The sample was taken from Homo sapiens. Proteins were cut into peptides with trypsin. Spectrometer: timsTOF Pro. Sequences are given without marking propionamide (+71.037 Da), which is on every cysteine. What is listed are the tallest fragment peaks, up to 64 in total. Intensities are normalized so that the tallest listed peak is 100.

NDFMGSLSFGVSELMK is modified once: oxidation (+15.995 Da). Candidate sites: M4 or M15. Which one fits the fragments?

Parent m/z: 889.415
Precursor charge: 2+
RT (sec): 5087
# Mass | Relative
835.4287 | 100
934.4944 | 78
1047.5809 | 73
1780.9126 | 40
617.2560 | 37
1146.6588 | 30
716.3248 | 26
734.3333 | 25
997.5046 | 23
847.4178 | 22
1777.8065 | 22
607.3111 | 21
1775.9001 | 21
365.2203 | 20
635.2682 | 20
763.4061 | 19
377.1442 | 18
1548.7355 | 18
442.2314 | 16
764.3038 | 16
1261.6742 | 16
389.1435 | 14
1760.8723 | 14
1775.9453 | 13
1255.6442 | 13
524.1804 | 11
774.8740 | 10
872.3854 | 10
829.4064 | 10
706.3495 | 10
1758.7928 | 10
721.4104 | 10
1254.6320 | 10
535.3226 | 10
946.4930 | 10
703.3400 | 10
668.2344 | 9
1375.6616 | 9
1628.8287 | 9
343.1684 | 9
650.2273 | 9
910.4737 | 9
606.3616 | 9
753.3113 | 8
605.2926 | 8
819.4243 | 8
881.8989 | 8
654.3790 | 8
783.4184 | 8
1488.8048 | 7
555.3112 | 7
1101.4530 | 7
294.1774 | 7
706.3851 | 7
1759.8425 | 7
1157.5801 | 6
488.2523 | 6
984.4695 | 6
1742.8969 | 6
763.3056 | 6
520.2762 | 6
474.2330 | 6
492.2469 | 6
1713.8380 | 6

The peptide is NDFM[Oxidation]GSLSFGVSELMK; the site is M4. M4 fits b4 at 524.1804, y7 at 763.4061 and y9 at 997.5046; the alternative, M15, fails to.

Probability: 99%
Peaks accounted for: 377.1442 = b3, 520.2762 = y4, 524.1804 = b4, 607.3111 = y5, 650.2273 = b6-H2O, 668.2344 = b6, 706.3851 = y6, 763.3056 = b7-H2O, 763.4061 = y7, 764.3038 = b7-NH3, 774.8740 = y14(2+), 910.4737 = y8, 997.5046 = y9, 1254.6320 = y12, 1255.6442 = y12 isotope, 1548.7355 = y14, 1777.8065 = p